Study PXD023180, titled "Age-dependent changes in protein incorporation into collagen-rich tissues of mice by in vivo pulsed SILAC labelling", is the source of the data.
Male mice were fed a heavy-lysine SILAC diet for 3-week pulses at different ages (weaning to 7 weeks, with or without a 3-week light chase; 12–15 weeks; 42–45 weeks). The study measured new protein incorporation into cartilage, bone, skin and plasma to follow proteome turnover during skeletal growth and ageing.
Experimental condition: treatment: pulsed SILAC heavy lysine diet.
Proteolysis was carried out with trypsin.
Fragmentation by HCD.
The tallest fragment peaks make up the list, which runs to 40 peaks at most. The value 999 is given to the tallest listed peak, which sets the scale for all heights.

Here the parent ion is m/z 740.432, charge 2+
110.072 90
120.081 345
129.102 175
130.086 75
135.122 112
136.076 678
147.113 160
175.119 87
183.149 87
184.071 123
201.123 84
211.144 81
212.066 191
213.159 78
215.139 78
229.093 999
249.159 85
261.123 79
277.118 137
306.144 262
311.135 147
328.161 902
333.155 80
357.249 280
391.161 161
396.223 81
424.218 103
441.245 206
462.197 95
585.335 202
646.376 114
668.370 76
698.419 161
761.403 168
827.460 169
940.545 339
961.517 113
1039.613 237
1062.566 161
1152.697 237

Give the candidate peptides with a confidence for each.
NNVLVIELGGNPLK, 99%

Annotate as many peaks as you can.
129.10 y1-18, 130.09 y1-17, 147.11 y1, 183.15 internal PL-28, 211.14 internal PL, 212.07 b2-17, 213.16 internal VL, 229.09 b2, 311.14 b3-17, 328.16 b3, 357.25 y3, 424.22 b4-17, 441.25 b4, 585.34 y6, 698.42 y7, 827.46 y8, 940.55 y9, 1039.61 y10, 1152.70 y11